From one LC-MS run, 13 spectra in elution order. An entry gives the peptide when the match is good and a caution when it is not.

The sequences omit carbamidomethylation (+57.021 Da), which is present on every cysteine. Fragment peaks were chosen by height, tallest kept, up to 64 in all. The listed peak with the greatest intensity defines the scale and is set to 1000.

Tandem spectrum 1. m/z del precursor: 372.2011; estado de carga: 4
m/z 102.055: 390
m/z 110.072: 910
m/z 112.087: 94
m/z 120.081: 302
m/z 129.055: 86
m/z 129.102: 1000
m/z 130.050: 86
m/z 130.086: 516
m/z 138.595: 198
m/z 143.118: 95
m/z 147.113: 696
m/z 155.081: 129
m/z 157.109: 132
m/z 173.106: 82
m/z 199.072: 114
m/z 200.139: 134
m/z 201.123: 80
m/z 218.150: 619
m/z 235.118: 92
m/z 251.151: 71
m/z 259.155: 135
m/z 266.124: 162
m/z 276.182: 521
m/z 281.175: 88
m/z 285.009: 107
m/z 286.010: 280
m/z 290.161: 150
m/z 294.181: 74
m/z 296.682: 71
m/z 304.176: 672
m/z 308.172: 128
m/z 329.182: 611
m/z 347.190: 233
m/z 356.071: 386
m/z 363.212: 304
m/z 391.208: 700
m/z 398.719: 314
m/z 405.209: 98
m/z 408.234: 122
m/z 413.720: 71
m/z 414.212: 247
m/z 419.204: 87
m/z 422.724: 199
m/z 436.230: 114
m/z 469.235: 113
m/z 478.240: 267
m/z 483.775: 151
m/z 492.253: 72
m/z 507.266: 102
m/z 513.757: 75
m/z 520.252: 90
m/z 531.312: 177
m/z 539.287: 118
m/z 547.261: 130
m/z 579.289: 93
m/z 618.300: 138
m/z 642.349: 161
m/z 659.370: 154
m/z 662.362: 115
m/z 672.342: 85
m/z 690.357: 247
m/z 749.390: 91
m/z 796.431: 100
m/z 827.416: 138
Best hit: RFSEGLHQAIEAK
Estimated confidence: 99%
Modifications: none; Molecular formula: C65H104N20O20; Precursor neutral mass: 1484.775 Da
Peak assignments: 129.102 y1-H2O | 110.072 immonium H | 391.208 b3 | 147.113 y1 | 304.176 b2 | 218.150 y2 | 329.182 y3-H2O | 276.182 a2 | 130.086 y1-NH3 | 102.055 immonium E | 398.719 y7^2 | 363.212 a3 | 120.081 immonium F | 478.240 b8^2 | 690.357 b6 | 414.212 b7^2 | 347.190 y3 | 531.312 y5 | 266.124 int. HQ | 642.349 y6-NH3 | 659.370 y6 | 483.775 y9^2 | 827.416 b7 | 200.139 y2-H2O | 308.172 int. GLH | 539.287 y10-H2O^2 | 662.362 a6 | 436.230 int. GLHQ | 469.235 b8-H2O^2 | 796.431 y7 | 405.209 b7-H2O^2 | 112.087 immonium R-NH3 | 520.252 b4 | 672.342 b6-H2O | 201.123 y2-NH3 | 513.757 b9^2 | 492.253 a4 | 251.151 int. LH

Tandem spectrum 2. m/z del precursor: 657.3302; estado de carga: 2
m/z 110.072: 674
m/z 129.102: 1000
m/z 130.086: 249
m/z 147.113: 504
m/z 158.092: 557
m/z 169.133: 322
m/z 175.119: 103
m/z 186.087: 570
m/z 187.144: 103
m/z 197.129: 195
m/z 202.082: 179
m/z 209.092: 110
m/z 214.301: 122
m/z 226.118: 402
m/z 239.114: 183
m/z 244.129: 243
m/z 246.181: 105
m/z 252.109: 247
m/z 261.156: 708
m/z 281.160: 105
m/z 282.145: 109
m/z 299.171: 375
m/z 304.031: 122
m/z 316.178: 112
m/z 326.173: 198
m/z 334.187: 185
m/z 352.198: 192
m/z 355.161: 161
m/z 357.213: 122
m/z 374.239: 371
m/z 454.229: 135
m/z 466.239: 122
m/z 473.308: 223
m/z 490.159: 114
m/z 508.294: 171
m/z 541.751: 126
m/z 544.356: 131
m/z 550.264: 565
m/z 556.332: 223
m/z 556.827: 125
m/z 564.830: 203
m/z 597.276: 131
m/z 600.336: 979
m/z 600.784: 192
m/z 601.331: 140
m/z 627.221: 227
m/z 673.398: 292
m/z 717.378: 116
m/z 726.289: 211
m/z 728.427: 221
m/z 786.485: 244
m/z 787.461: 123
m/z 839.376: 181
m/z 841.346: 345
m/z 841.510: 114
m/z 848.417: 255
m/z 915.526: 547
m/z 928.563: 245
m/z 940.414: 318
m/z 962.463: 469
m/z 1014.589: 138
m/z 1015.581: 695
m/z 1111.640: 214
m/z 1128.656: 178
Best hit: LTHNMEDVLNK
Estimated confidence: 99%
Modifications: none; Molecular formula: C55H92N16O19S; Precursor neutral mass: 1312.646 Da
Peak assignments: 129.102 y1-H2O | 261.156 y2 | 110.072 immonium H | 550.264 y9^2 | 147.113 y1 | 962.463 y8 | 374.239 y3 | 841.346 b7 | 940.414 b8 | 848.417 y7 | 130.086 y1-NH3 | 244.129 y2-NH3 | 473.308 y4 | 197.129 b2-H2O | 352.198 b3 | 600.784 y10^2 | 334.187 b3-H2O | 597.276 b5 | 541.751 y9-NH3^2 | 466.239 b4 | 357.213 y3-NH3 | 717.378 y6 | 490.159 int. NMED | 187.144 a2
Probable co-eluting peptide: SNPVEIEAAVRK, charge 2, m/z 656.86; its peaks: 202.082 b2 | 544.356 y5 | 673.398 y6 | 786.485 y7 | 915.526 y8 | 1014.589 y9 | 1111.640 y10

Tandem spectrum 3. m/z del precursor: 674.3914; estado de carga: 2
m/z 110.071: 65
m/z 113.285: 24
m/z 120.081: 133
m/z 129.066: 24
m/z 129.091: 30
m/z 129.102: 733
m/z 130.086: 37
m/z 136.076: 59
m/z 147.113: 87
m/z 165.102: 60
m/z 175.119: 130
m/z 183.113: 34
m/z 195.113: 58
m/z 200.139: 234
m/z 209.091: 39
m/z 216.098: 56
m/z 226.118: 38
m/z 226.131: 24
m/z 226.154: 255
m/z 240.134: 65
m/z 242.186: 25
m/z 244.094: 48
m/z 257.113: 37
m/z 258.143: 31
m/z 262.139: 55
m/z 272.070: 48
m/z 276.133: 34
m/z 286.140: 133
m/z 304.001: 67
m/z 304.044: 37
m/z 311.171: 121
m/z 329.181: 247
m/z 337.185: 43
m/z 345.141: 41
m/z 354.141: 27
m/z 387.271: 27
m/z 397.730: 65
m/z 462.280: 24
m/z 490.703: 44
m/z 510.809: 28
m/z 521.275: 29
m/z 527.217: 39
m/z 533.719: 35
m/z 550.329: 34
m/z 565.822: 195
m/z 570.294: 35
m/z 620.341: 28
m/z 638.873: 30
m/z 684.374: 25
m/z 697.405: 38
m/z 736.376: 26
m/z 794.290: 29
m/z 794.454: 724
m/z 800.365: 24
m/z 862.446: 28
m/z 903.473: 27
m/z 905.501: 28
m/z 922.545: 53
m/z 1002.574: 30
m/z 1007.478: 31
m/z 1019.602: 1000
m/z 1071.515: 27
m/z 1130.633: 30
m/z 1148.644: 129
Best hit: AKEPKPFYLVR
Estimated confidence: 99%
Modifications: none; Molecular formula: C65H102N16O15; Precursor neutral mass: 1346.768 Da
Peak assignments: 1019.602 y8 | 794.454 y6 | 226.154 int. PK | 329.181 b3 | 200.139 b2 | 565.822 y9-H2O^2 | 120.081 immonium F | 175.119 y1 | 1148.644 y9 | 311.171 b3-H2O | 240.134 int. KE-H2O | 397.730 y6^2 | 136.076 immonium Y | 922.545 y7 | 697.405 y5 | 183.113 b2-NH3 | 550.329 y4 | 258.143 int. KE | 638.873 y10^2 | 1002.574 y8-NH3 | 1130.633 y9-H2O | 521.275 int. PFYL | 620.341 int. PFYLV | 387.271 y3

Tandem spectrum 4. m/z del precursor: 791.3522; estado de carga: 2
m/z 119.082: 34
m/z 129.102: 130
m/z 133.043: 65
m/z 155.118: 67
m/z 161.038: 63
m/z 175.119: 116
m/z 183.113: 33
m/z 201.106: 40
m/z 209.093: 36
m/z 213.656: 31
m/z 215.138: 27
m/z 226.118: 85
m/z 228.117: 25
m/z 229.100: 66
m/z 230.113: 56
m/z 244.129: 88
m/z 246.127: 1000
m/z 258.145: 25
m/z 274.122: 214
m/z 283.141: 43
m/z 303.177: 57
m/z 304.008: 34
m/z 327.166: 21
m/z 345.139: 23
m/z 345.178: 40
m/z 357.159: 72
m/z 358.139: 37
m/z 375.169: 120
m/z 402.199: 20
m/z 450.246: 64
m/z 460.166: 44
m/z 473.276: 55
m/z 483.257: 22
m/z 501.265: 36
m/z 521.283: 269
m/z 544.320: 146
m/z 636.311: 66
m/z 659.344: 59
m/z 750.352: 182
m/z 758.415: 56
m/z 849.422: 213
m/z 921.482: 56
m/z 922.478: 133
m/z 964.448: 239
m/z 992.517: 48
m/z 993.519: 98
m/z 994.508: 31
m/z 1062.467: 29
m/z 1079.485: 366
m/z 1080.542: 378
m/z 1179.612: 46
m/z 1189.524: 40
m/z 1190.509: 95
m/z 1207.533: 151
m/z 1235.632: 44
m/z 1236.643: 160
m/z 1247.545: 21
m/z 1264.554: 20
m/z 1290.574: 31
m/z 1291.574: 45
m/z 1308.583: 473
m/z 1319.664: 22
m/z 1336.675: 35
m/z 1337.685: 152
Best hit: CITQDDVNDAFQR
Estimated confidence: 99%
Modifications: only the fixed ones; Molecular formula: C64H100N20O25S; Precursor neutral mass: 1580.690 Da
Peak assignments: 246.127 a2 | 1308.583 y11 | 521.283 y4 | 964.448 y8 | 274.122 b2 | 849.422 y7 | 750.352 y6 | 1207.533 y10 | 375.169 b3 | 175.119 y1 | 1190.509 y10-NH3 | 357.159 b3-H2O | 636.311 y5 | 133.043 a1 | 450.246 y3 | 303.177 y2 | 230.113 int. TQ | 1291.574 y11-H2O M+1 | 460.166 int. TQDD | 1189.524 y10-H2O | 1290.574 y11-H2O | 215.138 int. IT | 345.139 int. TQD

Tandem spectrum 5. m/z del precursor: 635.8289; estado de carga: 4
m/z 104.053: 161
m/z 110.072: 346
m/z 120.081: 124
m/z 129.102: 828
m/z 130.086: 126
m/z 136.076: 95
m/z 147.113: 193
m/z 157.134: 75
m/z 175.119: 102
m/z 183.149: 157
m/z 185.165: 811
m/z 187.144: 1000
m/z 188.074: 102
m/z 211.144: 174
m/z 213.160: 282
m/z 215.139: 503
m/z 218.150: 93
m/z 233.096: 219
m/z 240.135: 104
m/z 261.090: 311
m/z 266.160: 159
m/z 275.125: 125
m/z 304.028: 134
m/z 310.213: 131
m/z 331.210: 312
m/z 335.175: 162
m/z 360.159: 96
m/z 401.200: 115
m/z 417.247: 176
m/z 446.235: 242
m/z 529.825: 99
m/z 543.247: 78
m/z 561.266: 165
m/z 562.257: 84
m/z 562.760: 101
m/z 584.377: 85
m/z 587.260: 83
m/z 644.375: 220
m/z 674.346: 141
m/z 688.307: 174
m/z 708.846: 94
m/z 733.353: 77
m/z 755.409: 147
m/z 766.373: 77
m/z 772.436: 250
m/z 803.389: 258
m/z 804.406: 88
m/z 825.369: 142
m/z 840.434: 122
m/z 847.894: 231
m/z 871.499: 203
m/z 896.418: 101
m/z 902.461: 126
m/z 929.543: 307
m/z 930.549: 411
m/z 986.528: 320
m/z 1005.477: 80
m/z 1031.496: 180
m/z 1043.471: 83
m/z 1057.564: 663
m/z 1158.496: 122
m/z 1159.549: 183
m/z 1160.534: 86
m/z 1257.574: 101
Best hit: MEVVHHKPLVIVDFAHTHDGMK
Estimated confidence: 99%
Modifications: none; Molecular formula: C114H178N32O30S2; Precursor neutral mass: 2539.286 Da
Peak assignments: 129.102 y1-H2O | 110.072 immonium H | 261.090 b2 | 233.096 a2 | 147.113 y1 | 688.307 y6 | 335.175 y3 | 104.053 immonium M | 825.369 y7 | 310.213 int. PLV | 130.086 y1-NH3 | 120.081 immonium F | 1158.496 y10 | 840.434 y15^2 | 1257.574 y11 | 896.418 y8 | 360.159 b3 | 1043.471 y9 | 587.260 y5 | 733.353 b6
Probable co-eluting peptide: TLADVQNLAQAK, charge 2, m/z 636.35; its peaks: 215.139 b2 | 218.150 y2 | 401.200 b4 | 417.247 y4 | 644.375 y6 | 772.436 y7 | 871.499 y8 | 986.528 y9 | 1057.564 y10

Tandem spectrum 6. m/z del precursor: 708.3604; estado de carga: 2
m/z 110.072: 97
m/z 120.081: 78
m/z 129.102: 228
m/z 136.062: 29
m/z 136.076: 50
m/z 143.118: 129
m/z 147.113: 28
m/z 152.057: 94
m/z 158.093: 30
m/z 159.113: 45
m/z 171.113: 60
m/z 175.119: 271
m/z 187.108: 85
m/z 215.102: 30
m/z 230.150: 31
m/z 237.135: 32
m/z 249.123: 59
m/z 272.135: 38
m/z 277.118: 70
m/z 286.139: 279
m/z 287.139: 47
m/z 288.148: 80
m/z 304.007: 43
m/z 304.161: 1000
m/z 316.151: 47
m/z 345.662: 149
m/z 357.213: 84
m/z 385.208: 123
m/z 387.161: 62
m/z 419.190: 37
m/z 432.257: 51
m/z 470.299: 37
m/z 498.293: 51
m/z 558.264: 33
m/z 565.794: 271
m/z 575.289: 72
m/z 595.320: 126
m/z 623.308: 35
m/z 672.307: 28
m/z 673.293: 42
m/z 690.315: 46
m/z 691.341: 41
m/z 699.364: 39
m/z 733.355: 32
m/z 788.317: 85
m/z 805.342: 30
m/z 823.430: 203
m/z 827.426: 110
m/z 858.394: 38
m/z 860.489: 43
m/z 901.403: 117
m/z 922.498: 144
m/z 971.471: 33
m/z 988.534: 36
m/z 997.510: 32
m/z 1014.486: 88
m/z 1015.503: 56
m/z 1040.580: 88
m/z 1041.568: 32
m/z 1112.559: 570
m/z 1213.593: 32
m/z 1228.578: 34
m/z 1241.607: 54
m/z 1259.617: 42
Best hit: GIDVLLDDRDER
Estimated confidence: 99%
Modifications: none; Molecular formula: C58H98N18O23; Precursor neutral mass: 1414.706 Da
Peak assignments: 304.161 y2 | 1112.559 b10 | 286.139 b3 | 565.794 y9^2 | 175.119 y1 | 143.118 a2 | 385.208 b4 | 901.403 y7-NH3 | 1014.486 y8-NH3 | 788.317 y6-NH3 | 187.108 int. DV-CO | 357.213 a4 | 575.289 y4 | 387.161 int. DDR | 171.113 b2 | 1241.607 b11 | 498.293 b5 | 690.315 y5 | 673.293 y5-NH3 | 272.135 int. DR | 419.190 y3 | 470.299 a5 | 623.308 y10^2 | 1228.578 y10-NH3 | 558.264 y4-NH3 | 805.342 y6 | 158.093 y1-NH3 | 215.102 int. DV | 672.307 y5-H2O

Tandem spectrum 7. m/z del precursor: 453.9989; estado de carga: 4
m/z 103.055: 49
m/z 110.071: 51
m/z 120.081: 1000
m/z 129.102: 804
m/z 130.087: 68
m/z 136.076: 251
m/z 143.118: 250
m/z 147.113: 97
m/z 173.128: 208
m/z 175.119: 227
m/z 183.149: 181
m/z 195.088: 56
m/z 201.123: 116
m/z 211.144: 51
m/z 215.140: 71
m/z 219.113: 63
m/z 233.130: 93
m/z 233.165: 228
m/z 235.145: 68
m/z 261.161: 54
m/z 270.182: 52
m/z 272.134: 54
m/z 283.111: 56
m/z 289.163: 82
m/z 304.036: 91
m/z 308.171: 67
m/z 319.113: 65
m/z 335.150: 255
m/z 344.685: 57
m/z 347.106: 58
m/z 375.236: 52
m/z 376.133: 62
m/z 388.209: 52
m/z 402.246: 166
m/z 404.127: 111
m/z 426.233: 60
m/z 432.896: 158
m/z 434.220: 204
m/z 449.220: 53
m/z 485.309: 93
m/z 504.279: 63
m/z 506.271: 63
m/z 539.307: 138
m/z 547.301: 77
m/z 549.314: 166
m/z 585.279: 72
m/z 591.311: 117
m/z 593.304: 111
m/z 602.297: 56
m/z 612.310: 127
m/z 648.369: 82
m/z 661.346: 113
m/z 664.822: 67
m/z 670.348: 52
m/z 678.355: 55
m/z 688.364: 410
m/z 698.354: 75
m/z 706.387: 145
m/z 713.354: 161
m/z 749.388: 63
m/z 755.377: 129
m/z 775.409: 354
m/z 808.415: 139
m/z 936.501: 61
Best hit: KQVGGIQMPSVNDAQIK
Estimated confidence: 60%
Precursor neutral mass: 1811.966 Da
Peak assignments: 120.081 b2-H2O^2 | 129.102 y1-H2O | 688.364 y6 | 713.354 b14^2 | 147.113 y1 | 130.087 y1-NH3 | 344.685 y6^2 | 670.348 y6-H2O

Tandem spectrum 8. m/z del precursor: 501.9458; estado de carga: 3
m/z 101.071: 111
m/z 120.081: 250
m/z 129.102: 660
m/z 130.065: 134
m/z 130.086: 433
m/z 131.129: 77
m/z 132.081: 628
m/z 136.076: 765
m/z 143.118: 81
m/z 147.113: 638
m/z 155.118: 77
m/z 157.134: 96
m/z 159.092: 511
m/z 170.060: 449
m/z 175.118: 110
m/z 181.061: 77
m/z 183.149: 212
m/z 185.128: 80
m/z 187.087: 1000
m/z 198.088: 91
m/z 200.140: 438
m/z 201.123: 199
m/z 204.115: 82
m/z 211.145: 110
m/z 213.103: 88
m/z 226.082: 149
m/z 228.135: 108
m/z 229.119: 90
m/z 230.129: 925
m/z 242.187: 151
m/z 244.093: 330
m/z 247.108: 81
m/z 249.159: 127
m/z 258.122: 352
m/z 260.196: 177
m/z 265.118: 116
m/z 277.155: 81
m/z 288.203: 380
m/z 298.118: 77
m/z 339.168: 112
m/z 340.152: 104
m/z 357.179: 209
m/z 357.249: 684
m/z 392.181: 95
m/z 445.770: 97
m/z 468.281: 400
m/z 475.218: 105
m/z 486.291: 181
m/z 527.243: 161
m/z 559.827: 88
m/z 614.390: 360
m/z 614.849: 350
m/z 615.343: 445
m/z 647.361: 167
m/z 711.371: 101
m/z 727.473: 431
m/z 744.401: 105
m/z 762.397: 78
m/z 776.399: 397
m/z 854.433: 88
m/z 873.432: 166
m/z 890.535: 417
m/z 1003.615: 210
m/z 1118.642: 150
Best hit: AWQDLYLKEPIK
Estimated confidence: 98%
Modifications: none; Molecular formula: C72H110N16O19; Precursor neutral mass: 1502.816 Da
Peak assignments: 230.129 a2 | 136.076 immonium Y | 357.249 y3 | 129.102 y1-H2O | 147.113 y1 | 159.092 immonium W | 615.343 y10-NH3^2 | 130.086 y1-NH3 | 727.473 y6 | 890.535 y7 | 468.281 y4-H2O | 614.390 y5 | 258.122 b2 | 614.849 y10-H2O^2 | 244.093 int. QD | 183.149 int. PI-CO | 1003.615 y8 | 357.179 int. QDL | 201.123 int. DL-CO | 486.291 y4 | 260.196 y2 | 242.187 y2-H2O | 1118.642 y9 | 249.159 int. LY-CO | 101.071 immonium Q | 211.145 int. PI | 445.770 y7^2 | 392.181 int. DLY | 229.119 int. DL | 559.827 y9^2 | 277.155 int. LY

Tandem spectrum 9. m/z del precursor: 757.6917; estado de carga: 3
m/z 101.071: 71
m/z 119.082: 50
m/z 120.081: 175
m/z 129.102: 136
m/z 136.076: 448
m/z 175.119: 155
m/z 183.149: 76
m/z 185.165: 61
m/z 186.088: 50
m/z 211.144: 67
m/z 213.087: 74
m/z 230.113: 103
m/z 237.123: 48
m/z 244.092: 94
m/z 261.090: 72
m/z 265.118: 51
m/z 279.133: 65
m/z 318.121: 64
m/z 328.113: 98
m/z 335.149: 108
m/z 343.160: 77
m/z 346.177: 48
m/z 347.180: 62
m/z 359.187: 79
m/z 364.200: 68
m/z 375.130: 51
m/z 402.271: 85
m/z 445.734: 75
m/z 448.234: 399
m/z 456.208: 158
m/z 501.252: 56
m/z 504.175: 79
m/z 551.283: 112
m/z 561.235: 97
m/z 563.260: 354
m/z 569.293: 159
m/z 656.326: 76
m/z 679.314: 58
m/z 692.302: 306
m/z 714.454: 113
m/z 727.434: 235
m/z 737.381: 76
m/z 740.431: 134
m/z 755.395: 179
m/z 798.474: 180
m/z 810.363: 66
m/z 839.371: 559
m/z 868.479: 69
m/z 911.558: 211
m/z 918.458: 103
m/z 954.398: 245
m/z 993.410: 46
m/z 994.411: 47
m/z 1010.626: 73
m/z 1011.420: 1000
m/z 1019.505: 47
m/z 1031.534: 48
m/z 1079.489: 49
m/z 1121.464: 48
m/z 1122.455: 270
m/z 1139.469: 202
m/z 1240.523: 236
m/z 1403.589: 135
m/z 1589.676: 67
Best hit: IPDDKLSVYTQGDFEDLCR
Estimated confidence: 99%
Modifications: only the fixed ones; Molecular formula: C98H151N25O35S; Precursor neutral mass: 2270.053 Da
Peak assignments: 1011.420 y8 | 839.371 y6 | 136.076 immonium Y | 448.234 y3 | 563.260 y4 | 692.302 y5 | 1122.455 y9-NH3 | 954.398 y7 | 1240.523 y10 | 1139.469 y9 | 120.081 immonium F | 569.293 b5 | 456.208 int. PDDK | 175.119 y1 | 1403.589 y11 | 551.283 b5-H2O | 335.149 y2 | 230.113 int. TQ | 328.113 int. PDD | 561.235 y9-H2O^2 | 656.326 int. PDDKLS | 183.149 a2 | 213.087 int. PD | 101.071 immonium Q | 868.479 b8 | 1589.676 y13 | 211.144 b2 | 318.121 y2-NH3 | 265.118 int. YT | 186.088 int. QG | 1079.489 y18^2 | 1121.464 y9-H2O | 237.123 int. YT-CO | 1031.534 b9 | 994.411 y8-H2O M+1 | 993.410 y8-H2O

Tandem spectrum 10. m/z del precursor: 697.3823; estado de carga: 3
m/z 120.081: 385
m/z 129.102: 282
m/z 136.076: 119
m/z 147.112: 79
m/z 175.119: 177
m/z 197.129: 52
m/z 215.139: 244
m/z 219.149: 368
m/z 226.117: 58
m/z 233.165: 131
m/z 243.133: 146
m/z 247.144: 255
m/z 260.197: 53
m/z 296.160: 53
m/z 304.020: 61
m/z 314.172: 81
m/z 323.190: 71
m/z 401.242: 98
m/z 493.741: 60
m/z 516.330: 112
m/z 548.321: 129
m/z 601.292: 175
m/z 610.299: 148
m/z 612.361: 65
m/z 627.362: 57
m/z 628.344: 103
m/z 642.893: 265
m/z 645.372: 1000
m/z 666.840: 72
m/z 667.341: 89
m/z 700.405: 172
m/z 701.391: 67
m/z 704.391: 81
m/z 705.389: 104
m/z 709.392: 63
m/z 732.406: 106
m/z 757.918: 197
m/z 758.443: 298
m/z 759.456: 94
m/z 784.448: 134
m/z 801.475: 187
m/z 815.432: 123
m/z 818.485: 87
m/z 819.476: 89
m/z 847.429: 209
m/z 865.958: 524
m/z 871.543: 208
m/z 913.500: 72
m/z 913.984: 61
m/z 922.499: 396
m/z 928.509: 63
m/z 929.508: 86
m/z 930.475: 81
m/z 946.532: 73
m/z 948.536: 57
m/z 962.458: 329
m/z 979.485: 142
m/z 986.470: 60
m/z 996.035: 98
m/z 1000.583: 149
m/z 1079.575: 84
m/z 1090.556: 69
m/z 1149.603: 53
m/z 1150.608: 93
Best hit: RVFITDDDKELLPPYLR
Estimated confidence: 99%
Modifications: none; Molecular formula: C96H152N24O28; Precursor neutral mass: 2089.125 Da
Peak assignments: 645.372 y5 | 120.081 b2-NH3^2 | 962.458 b8 | 847.429 b7 | 871.543 y7 | 175.119 y1 | 601.292 b10-H2O^2 | 1000.583 y8 | 610.299 b10^2 | 548.321 y4 | 136.076 immonium Y | 516.330 b4 | 732.406 b6 | 628.344 y5-NH3 | 667.341 b11^2 M+1 | 666.840 b11^2 | 323.190 y5^2 | 1090.556 b9

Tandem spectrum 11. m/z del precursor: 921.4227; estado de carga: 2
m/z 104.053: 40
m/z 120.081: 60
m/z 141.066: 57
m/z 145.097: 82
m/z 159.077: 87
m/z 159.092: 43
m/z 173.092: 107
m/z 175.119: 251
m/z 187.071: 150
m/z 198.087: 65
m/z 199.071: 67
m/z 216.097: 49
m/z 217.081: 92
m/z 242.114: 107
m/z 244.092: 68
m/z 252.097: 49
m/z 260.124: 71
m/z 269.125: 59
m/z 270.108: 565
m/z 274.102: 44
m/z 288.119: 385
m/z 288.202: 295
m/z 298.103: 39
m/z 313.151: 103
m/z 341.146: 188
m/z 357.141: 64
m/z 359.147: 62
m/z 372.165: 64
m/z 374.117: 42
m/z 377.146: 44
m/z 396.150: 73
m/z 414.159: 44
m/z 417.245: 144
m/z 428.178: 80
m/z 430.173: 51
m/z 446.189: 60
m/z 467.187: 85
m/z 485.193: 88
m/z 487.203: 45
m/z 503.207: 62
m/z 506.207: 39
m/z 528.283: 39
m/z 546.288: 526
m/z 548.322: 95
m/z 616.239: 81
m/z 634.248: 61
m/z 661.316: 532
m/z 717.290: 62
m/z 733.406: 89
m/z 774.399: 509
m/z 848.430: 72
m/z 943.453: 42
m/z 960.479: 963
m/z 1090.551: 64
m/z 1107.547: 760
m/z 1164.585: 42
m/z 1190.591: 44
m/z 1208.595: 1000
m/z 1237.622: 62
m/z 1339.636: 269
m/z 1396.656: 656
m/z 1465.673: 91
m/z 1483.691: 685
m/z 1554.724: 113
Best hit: ADTASGMTFWIDEELR
Estimated confidence: 99%
Modifications: none; Molecular formula: C80H120N20O28S; Precursor neutral mass: 1840.831 Da
Peak assignments: 1208.595 y9 | 960.479 y7 | 1107.547 y8 | 1483.691 y12 | 1396.656 y11 | 270.108 b3-H2O | 661.316 y5 | 546.288 y4 | 774.399 y6 | 288.119 b3 | 288.202 y2 | 1339.636 y10 | 175.119 y1 | 341.146 b4-H2O | 187.071 b2 | 417.245 y3 | 1554.724 y13 | 173.092 int. TA | 217.081 int. DT | 1465.673 y12-H2O | 159.077 a2 | 145.097 int. TA-CO | 616.239 b7-H2O | 428.178 b5-H2O | 260.124 a3 | 199.071 int. DT-H2O | 198.087 int. ASG-H2O | 717.290 b8-H2O | 503.207 b6 | 634.248 b7 | 120.081 immonium F | 446.189 b5 | 216.097 int. ASG | 487.203 int. IDEE | 377.146 int. SGMT | 1190.591 y9-H2O | 159.092 immonium W | 943.453 y7-NH3 | 374.117 int. DEE | 104.053 immonium M | 528.283 y4-H2O
Probable co-eluting peptide: FSHIPPYQSVIQEFELDNAPIYR, charge 3, m/z 921.80; its peaks: 372.165 b3 | 548.322 y4 | 848.430 y7 | 1090.551 y9 | 1237.622 y10

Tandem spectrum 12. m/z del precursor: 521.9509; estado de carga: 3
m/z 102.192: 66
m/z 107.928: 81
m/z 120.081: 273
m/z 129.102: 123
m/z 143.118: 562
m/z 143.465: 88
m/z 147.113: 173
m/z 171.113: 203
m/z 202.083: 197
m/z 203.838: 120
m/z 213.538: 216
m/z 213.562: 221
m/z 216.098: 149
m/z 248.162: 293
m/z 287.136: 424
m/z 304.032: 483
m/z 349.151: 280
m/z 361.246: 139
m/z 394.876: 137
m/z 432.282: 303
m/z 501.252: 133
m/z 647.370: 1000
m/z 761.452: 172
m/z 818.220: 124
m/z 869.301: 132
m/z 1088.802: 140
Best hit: AVNSFVDAISQALTK
Estimated confidence: 90%
Modifications: none; Molecular formula: C69H114N18O23; Precursor neutral mass: 1562.831 Da
Peak assignments: 647.370 y6 | 143.118 a2 | 287.136 int. SQA | 432.282 y4 | 248.162 y2 | 349.151 int. NSF | 120.081 immonium F | 171.113 b2 | 202.083 int. NS | 147.113 y1 | 216.098 int. SQ | 361.246 y3 | 501.252 b5-H2O | 129.102 y1-H2O

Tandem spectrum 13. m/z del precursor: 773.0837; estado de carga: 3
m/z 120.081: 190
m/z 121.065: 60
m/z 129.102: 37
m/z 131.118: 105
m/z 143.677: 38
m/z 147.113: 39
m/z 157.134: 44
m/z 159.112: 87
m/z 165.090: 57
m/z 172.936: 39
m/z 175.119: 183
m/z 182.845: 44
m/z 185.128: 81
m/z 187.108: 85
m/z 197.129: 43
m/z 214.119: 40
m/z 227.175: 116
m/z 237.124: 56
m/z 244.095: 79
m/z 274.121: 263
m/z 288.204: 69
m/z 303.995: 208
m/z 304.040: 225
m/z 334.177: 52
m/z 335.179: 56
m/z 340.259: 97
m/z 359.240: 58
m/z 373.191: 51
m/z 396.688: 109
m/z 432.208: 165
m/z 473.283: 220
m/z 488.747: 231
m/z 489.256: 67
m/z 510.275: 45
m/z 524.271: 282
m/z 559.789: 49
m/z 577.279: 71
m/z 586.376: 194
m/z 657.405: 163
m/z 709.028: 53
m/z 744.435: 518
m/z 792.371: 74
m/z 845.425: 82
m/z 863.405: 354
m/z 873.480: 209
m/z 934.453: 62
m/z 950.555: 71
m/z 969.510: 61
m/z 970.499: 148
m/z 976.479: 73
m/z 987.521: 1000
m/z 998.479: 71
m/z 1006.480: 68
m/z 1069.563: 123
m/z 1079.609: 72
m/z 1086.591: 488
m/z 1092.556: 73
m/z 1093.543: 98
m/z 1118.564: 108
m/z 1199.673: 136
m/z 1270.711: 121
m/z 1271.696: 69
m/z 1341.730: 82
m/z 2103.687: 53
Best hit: LCVGFSGAALAALVNESALNALR
Estimated confidence: 99%
Modifications: only the fixed ones; Molecular formula: C101H169N29O31S; Precursor neutral mass: 2316.229 Da
Peak assignments: 987.521 y9 | 744.435 y7 | 1086.591 y10 | 863.405 b9 | 274.121 b2 | 473.283 y4 | 873.480 y8 | 120.081 immonium F | 175.119 y1 | 657.405 y6 | 970.499 y9-NH3 | 1199.673 y11 | 1069.563 y10-NH3 | 1270.711 y12 | 1118.564 b12 | 185.128 int. AL | 244.095 int. NE | 792.371 b8 | 577.279 b5 | 288.204 y2 | 969.510 y9-H2O | 359.240 y3 | 373.191 b3 | 157.134 int. AL-CO | 214.119 int. VN

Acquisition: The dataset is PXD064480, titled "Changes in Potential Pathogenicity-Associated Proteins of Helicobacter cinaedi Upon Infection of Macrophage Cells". The analysed material came from Helicobacter cinaedi CCUG 18818 = ATCC BAA-847. Sample conditions: strain: ATCC BAA-847. Peptides were produced with trypsin as the protease. Source instrument: Q Exactive HF.